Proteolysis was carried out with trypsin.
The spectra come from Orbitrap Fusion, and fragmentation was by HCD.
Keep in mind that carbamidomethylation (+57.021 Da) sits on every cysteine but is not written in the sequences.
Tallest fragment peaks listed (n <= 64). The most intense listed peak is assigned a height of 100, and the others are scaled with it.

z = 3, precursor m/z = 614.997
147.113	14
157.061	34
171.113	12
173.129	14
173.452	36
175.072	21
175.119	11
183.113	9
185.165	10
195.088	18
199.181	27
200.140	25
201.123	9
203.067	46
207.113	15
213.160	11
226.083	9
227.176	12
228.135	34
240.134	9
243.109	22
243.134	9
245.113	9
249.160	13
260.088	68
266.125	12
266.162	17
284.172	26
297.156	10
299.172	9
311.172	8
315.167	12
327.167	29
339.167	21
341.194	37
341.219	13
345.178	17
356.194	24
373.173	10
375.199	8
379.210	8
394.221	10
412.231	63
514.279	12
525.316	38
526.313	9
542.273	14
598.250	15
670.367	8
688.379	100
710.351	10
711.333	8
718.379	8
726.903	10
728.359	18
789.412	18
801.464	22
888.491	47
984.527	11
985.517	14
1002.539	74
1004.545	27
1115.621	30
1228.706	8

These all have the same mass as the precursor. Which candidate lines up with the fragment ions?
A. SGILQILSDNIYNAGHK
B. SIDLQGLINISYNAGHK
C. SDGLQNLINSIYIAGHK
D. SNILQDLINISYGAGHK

Candidate C: SDGLQNLINSIYIAGHK. Matched fragment ions of the b and y series: 5 for A, 6 for B, 15 for C and 5 for D.

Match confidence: confident
Labelled peaks:
147.113: y1
284.172: y2
341.194: y3
412.231: y4
525.316: y5
688.379: y6
801.464: y7
888.491: y8
1002.539: y9
1115.621: y10
1228.706: y11
203.067: b2
260.088: b3
373.173: b4
728.359: b7
266.162: y2-H2O
394.221: y4-H2O
984.527: y9-H2O
985.517: y9-NH3
726.903: y13-H2O++
598.250: b6-NH3
710.351: b7-H2O
711.333: b7-NH3
175.072: a2
345.178: a4
171.113: int(GL)
173.129: int(SI-CO)
183.113: int(SI-H2O)
195.088: int(GH)
199.181: int(LI-CO)
200.140: int(NL-CO)
201.123: int(SI)
227.176: int(LI)
228.135: int(NL)
243.109: int(QN)
266.125: int(AGH)
297.156: int(INS-H2O)
299.172: int(GLQ)
315.167: int(INS)
341.219: int(NLI)
356.194: int(LQN)
379.210: int(IAGH)